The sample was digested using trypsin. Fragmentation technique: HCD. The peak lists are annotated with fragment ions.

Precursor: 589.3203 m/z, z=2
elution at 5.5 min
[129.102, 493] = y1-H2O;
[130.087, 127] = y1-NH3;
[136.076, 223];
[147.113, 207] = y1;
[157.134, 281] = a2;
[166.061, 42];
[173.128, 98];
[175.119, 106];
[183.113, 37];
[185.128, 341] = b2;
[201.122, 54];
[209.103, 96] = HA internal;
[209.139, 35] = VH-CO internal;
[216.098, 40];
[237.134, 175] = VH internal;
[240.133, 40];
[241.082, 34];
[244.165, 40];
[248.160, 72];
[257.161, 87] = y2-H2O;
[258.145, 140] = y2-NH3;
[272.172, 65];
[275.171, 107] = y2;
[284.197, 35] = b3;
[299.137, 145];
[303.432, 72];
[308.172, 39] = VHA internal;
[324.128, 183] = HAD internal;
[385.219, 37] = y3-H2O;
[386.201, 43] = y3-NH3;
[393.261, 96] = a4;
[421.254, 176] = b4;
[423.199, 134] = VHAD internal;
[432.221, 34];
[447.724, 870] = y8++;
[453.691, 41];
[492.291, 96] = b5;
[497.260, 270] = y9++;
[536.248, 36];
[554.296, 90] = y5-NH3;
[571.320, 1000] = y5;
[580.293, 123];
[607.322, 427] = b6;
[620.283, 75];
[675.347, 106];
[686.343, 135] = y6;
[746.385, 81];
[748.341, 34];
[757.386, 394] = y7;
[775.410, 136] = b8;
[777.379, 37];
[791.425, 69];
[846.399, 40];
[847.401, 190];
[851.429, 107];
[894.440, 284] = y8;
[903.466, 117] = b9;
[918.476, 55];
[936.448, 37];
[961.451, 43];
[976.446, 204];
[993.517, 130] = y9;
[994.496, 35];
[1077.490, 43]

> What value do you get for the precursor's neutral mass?
It comes to 1176.626 Da, via (m/z − 1.00728) × 2.

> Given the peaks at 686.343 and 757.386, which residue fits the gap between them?
The observed gap, 71.043, agrees with the residue mass of alanine (A), 71.037.

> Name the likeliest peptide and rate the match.
AIVHADPAQQK 0.99